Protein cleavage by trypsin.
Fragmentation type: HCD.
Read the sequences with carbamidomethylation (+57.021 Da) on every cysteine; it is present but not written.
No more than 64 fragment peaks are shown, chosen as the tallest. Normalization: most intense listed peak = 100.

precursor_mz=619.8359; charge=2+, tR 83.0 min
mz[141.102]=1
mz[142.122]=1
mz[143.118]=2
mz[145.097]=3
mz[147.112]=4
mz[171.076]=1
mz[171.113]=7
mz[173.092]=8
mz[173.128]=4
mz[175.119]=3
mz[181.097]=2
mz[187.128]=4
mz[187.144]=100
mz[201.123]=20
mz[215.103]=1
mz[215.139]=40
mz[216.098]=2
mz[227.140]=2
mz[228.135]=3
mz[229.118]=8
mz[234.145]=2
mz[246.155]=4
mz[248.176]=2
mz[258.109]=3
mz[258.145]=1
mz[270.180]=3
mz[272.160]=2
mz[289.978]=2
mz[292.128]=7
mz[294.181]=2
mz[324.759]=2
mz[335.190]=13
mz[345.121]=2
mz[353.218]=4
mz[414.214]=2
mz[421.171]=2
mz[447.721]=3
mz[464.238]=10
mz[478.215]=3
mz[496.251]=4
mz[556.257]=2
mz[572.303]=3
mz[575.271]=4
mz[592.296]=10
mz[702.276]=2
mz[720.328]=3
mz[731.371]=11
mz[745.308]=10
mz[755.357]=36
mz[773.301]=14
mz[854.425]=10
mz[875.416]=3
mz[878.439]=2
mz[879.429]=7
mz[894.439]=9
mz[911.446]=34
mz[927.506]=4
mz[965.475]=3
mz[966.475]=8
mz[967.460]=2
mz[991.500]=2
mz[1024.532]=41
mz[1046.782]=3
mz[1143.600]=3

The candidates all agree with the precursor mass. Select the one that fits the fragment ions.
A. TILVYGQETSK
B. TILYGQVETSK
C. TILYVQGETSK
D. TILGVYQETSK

Option D. Match counts for b and y ions: 8 for A, 7 for B, 7 for C and 10 for D.

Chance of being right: 0.99
Interpreted peaks: 143.118 is internal-LG-CO | 147.112 is y1 | 171.113 is internal-LG | 187.144 is a2 | 215.139 is b2 | 234.145 is y2 | 258.109 is internal-QE | 270.180 is internal-LGV | 292.128 is internal-YQ | 335.190 is y3 | 421.171 is internal-YQE | 464.238 is y4 | 575.271 is y5-NH3 | 592.296 is y5 | 755.357 is y6 | 854.425 is y7 | 911.446 is y8 | 1024.532 is y9